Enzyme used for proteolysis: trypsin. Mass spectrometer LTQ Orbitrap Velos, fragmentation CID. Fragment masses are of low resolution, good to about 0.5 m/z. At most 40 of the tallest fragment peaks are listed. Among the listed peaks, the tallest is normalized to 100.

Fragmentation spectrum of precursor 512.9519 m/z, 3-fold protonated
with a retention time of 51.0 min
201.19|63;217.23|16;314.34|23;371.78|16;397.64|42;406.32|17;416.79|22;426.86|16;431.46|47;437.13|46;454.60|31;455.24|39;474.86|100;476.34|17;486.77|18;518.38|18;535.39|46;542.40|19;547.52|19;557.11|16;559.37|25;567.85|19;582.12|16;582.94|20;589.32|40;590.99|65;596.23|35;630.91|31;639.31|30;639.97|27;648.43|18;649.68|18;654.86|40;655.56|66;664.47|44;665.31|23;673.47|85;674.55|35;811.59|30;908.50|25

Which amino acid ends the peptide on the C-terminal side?
Lysine, written K.

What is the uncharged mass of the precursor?
1535.834 Da, i.e. (m/z − 1.00728) × 3.

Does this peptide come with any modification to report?
The answer is no.

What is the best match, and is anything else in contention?
DLKGKSPFEQFLK
Confidence: high, 99%

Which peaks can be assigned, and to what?
201.19	a2
406.32	y6++
426.86	b11+++
437.13	y11+++ or b8++
455.24	y7++
474.86	y12+++
518.38	y4-NH3
535.39	y4
542.40	b5
557.11	b10-H2O++
582.12	y10-H2O++
590.99	y10++
639.31	b11++
654.86	y11++
664.47	y5
665.31	y5 13C
811.59	y6
908.50	y7

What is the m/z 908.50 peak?
The annotation at m/z 908.50 is y7, which stands for the last 7 residues (PFEQFLK), charge 1+.

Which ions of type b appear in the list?
b5 and b11.

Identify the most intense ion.
Ion: y12+++. m/z: 474.86. Corresponds to the last 12 residues (LKGKSPFEQFLK), charge 3+.

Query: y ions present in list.
y4, y5, y6, y7, y10, y11 and y12.